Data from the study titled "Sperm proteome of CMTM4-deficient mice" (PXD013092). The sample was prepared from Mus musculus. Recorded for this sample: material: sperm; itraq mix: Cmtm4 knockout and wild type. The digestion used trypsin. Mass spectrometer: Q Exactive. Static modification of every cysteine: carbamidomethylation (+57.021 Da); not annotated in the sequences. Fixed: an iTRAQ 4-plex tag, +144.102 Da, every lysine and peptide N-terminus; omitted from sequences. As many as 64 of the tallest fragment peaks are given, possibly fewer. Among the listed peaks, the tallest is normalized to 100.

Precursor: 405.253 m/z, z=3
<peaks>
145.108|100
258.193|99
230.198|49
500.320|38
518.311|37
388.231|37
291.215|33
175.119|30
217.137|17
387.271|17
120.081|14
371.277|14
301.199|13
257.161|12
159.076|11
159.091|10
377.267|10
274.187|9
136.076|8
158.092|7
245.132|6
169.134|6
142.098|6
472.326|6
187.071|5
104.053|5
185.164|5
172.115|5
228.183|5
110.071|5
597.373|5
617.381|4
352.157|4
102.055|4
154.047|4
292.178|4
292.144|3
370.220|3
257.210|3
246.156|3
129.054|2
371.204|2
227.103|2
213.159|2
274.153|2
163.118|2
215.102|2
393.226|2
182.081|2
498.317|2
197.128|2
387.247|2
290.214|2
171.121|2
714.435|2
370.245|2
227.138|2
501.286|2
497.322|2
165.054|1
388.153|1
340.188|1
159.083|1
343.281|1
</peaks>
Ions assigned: 102.055 (E immonium) | 104.053 (M immonium) | 145.108 (cleaved tag) | 158.092 (y1-NH3) | 169.134 (int. PV-CO) | 175.119 (y1) | 185.164 (int. IV-CO) | 197.128 (int. PV) | 213.159 (int. IV) | 217.137 (int. MI-CO) | 227.103 (int. EP) | 230.198 (a1) | 245.132 (int. MI) | 257.161 (y2-NH3) | 258.193 (b1) | 274.187 (y2) | 340.188 (int. LEP) | 343.281 (a2) | 370.245 (y3-NH3) | 371.277 (b2) | 387.271 (y3) | 472.326 (a3) | 500.320 (b3) | 501.286 (y4-NH3) | 518.311 (y4) | 597.373 (b4) | 617.381 (y5) | 714.435 (y6)
Proposed sequence: LLEPVMIVR, 0.99
Chemical formula: C53[13C]3H100N13[15N]O13S
Calculated mass: 1212.7386 Da
Protein's organism: Mus musculus
Neutral mass: 1212.737 Da
Residues the ladder does not order: none